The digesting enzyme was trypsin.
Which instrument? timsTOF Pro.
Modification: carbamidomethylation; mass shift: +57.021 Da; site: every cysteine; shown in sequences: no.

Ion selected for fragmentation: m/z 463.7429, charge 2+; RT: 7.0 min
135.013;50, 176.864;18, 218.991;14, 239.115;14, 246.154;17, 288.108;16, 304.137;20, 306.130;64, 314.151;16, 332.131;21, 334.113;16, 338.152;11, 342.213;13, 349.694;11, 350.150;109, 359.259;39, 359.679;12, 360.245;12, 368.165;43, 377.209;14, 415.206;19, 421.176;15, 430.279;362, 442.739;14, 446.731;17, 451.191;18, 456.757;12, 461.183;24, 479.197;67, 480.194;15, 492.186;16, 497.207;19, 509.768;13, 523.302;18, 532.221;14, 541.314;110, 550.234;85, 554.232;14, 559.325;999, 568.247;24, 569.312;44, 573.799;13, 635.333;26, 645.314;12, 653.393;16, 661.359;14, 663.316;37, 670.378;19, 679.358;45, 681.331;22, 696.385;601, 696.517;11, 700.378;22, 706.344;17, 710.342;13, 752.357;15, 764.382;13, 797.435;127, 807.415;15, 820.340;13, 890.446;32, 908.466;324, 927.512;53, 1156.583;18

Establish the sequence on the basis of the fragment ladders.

The precursor ion (m/z 463.7429, charge 2+) has a neutral mass of 925.471 Da.

y series (read from the C-terminus; start 19.018, water plus a proton):
y2 246.154: +227.136 = a gap that fits A + R, or L/I + N, or Q + V (order open)
y4 430.279: +184.125 = a gap that fits A + L/I (order open)
y5 559.325: +129.046 = E
y6 696.385: +137.060 = H
y7 797.435: +101.050 = T
Between the last y ion and the whole peptide (MH+): 129.04 = E

Reading from the N-terminal end, the b series starts at a proton (1.007):
b ion 368.165: +367.158 = a gap of unknown composition
b ion 497.207: +129.042 = E
b ion 568.247: +71.040 = A
b ion 681.331: +113.084 = L/I
b ion 752.357: +71.026 = A
What is left from the last b ion to MH+ less water: 156.11 = R

Answer: the peptide is ETHEALAR, with calculated mass 925.462 Da. The steps do not tell L from I, so the letters chosen there are not shown by the ladders.

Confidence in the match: confident, 99%
Marked peaks: internal-TH (239.115) | y2 (246.154) | internal-HEA (338.152) | y3-NH3 (342.213) | b3-H2O (350.150) | b3 (368.165) | y4 (430.279) | b4-H2O (479.197) | b4 (497.207) | y5-H2O (541.314) | b5-H2O (550.234) | y5 (559.325) | b5 (568.247) | b6-H2O (663.316) | y6-NH3 (679.358) | b6 (681.331) | y6 (696.385) | b7 (752.357) | y7 (797.435)